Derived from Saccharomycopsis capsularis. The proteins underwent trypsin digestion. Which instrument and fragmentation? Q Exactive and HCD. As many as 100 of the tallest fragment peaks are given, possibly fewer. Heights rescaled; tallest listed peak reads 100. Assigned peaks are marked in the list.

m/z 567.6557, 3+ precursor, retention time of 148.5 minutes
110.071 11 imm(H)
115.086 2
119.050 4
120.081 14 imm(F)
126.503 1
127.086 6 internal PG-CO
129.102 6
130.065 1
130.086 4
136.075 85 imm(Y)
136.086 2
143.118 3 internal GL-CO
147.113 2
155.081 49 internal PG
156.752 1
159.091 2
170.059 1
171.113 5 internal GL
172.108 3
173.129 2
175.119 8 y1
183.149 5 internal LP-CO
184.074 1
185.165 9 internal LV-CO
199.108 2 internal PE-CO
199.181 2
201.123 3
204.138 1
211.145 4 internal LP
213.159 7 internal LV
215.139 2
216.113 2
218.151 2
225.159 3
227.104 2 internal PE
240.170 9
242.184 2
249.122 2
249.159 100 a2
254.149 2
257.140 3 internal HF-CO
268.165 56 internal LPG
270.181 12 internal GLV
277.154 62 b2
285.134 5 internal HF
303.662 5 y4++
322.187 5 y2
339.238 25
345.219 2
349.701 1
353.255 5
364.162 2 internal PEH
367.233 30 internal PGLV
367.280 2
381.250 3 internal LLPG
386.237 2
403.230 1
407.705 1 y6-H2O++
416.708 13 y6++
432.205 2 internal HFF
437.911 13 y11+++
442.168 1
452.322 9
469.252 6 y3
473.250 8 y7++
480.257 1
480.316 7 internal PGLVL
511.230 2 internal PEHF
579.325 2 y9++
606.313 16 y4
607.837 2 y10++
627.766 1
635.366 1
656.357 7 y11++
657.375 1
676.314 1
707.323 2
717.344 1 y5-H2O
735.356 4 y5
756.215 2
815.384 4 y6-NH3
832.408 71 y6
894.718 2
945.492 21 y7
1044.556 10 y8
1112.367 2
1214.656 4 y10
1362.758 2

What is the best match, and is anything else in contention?
YLLPGLVLPEHFFR
Certainty: 99%
Other contenders: none found